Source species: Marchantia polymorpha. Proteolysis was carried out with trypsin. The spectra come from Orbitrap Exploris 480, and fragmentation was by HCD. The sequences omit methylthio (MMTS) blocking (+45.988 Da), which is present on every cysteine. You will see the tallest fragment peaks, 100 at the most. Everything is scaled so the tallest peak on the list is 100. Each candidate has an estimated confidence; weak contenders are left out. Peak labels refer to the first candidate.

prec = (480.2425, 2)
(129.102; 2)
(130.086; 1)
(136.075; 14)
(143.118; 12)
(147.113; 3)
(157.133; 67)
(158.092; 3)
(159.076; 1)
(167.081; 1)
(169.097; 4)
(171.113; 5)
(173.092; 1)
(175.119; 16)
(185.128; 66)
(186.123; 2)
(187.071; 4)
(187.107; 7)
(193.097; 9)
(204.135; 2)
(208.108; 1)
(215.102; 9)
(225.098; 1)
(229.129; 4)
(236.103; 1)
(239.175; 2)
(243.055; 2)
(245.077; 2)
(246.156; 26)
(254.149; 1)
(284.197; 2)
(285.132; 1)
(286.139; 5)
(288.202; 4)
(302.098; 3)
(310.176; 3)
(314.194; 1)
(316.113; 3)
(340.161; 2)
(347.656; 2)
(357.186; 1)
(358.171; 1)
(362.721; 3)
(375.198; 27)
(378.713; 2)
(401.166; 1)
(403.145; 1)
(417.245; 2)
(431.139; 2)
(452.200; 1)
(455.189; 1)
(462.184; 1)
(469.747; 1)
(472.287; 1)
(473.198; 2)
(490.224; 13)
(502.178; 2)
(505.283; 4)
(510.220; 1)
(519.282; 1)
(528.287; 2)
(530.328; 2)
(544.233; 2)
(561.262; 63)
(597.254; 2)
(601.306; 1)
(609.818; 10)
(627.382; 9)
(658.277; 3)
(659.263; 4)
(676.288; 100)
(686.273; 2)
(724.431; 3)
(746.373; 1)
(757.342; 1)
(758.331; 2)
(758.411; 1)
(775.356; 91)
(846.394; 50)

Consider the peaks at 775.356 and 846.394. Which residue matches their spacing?
The distance between the peaks is 71.038, which fits the residue mass of alanine (A), 71.037.

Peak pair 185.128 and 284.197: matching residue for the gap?
Observed difference: 99.069. Matching residue: valine (V). Residue mass: 99.068.

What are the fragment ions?
676.29 [y6]; 775.36 [y7]; 157.13 [a2]; 185.13 [b2]; 561.26 [y5]; 846.39 [y8]; 375.20 [y3]; 246.16 [y2]; 175.12 [y1]; 490.22 [y4]; 143.12 [internal AV-CO]; 215.10 [internal VD]; 187.11 [internal VD-CO]; 171.11 [internal AV]; 286.14 [internal AVD]; 229.13 [y2-NH3]; 659.26 [y6-NH3]; 187.07 [internal DA]; 158.09 [y1-NH3]; 302.10 [internal DAD]; 316.11 [internal ADE]; 658.28 [y6-H2O]; 245.08 [internal DE]; 473.20 [y4-NH3]; 758.33 [y7-NH3]; 431.14 [internal DADE]; 284.20 [b3]; 544.23 [y5-NH3]; 357.19 [y3-H2O]; 159.08 [internal DA-CO]; 401.17 [internal VDAD]; 757.34 [y7-H2O]; 358.17 [y3-NH3]

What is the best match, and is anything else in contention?
#1 LAVDADEAR - 99%

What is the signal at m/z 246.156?
The ion y2 gives the peak at m/z 246.156; it corresponds to the last 2 residues (AR), charge 1+.